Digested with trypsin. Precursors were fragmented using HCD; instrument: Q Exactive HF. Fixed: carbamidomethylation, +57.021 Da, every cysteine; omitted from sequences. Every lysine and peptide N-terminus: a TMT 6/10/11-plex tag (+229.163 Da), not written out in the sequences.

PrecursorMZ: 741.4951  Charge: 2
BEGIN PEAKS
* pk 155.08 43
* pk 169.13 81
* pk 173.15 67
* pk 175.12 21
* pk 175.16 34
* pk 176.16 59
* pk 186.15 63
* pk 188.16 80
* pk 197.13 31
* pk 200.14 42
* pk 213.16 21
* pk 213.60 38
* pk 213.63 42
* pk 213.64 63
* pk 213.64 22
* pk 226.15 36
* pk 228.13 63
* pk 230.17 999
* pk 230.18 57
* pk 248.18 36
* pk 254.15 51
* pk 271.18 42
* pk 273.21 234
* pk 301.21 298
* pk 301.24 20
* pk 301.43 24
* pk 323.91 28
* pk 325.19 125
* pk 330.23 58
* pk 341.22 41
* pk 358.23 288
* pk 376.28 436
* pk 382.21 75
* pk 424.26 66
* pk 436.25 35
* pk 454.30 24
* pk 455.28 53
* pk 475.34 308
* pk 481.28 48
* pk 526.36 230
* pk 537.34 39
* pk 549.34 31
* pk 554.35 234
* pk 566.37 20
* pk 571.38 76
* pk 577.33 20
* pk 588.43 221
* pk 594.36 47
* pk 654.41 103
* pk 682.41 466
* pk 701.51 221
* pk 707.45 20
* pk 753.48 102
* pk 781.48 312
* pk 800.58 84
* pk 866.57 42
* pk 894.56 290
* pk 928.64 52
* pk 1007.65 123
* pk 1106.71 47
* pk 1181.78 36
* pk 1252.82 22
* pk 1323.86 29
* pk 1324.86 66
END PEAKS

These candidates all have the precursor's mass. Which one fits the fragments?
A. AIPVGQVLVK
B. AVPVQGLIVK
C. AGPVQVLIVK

C, i.e. AGPVQVLIVK.

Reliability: secure
Assigned peaks:
tag ion	230.17
b5	682.41
y1	376.28
b6	781.48
y2	475.34
b1	301.21
b7	894.56
b2	358.23
a1	273.21
b4	554.35
a4	526.36
y4	701.51
y3	588.43
internal PVQ	325.19
b8	1007.65
a5	654.41
a6	753.48
y5	800.58
internal PV-CO	169.13
internal GPVQ	382.21
internal PVQV	424.26
internal VQ	228.13
a2	330.23
b3	455.28
y6	928.64
internal GPV	254.15
b9	1106.71
internal GP	155.08
internal VQ-CO	200.14
a7	866.57
internal QVL	341.22
internal PVQVL	537.34
y9	1181.78
internal PV	197.13
internal QVLI	454.30
internal VL	213.16